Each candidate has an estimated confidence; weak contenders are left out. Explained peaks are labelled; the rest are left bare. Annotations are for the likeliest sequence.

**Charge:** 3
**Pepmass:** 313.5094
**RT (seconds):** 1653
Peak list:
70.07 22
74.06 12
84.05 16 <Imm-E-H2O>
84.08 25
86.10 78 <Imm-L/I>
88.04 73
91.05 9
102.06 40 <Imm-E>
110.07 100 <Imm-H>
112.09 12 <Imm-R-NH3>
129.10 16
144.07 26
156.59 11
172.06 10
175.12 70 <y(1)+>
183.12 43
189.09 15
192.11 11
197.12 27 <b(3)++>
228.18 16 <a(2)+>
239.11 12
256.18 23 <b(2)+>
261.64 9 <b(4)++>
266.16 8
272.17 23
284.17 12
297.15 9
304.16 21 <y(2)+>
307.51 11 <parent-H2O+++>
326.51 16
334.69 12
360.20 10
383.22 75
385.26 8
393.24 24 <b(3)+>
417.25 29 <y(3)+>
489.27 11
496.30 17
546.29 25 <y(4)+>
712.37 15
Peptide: RVHELER
Reliability: high, 99%
Elemental formula: C39H67N15O12; Monoisotopic mass: 937.5094 Da; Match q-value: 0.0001; From protein: Dehydrogenase/reductase SDR family member 7 (DHRS7, Q9Y394); Location: 83-89; Neutral mass: 937.506 Da; Residues the ladder does not order: R1-V2

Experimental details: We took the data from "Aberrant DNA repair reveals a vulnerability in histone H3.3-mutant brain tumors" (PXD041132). Origin (species): Homo sapiens. The sample: strain: U2OS; material: cells (histone gel bands from total extract). The proteins had been digested by trypsin. How were the spectra acquired? On Q Exactive HF, using HCD.